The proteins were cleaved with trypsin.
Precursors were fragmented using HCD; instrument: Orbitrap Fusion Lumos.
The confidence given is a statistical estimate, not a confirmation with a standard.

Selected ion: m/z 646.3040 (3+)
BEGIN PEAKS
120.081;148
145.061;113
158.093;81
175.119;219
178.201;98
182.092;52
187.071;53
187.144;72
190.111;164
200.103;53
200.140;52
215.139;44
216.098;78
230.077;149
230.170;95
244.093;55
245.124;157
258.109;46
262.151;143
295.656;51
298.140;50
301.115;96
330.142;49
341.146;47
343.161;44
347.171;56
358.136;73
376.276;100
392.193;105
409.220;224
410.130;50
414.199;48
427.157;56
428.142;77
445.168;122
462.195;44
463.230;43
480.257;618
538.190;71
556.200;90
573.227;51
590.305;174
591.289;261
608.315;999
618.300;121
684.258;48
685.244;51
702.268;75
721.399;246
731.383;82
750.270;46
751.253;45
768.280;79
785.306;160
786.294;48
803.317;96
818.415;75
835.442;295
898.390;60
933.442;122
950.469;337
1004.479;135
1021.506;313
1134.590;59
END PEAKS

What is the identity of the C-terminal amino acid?
R, arginine.

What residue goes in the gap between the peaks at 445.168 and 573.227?
The gap equals 128.059 and corresponds to glutamine (Q), which has a residue mass of 128.059.

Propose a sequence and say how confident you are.
#1 SGANDQETLADNIQAFSR | 99%

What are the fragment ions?
imm. F: 120.081
b2: 145.061
y1-17: 158.093
y1: 175.119
internal-AD: 187.071
internal-TL-28: 187.144
internal-QA: 200.103
internal-TL: 215.139
b3: 216.098
internal-ND: 230.077
internal-DQ: 244.093
y2-17: 245.124
internal-QE: 258.109
y2: 262.151
y5-18(2+): 295.656
internal-AND: 301.115
b4: 330.142
internal-DNI: 343.161
internal-QAF: 347.171
internal-NDQ: 358.136
y3-17: 392.193
y3: 409.220
internal-LADN: 414.199
b5-18: 427.157
b5-17: 428.142
b5: 445.168
y4-17: 463.230
y4: 480.257
b6-17: 556.200
b6: 573.227
y5-18: 590.305
y5-17: 591.289
y5: 608.315
b7-18: 684.258
b7-17: 685.244
b7: 702.268
y6: 721.399
b8-18: 785.306
b8-17: 786.294
b8: 803.317
y7-17: 818.415
y7: 835.442
b9-18: 898.390
y8-17: 933.442
y8: 950.469
y9-17: 1004.479
y9: 1021.506
y10: 1134.590

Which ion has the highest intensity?
The annotation at m/z 608.315 is y5, which stands for the last 5 residues (QAFSR), charge 1+.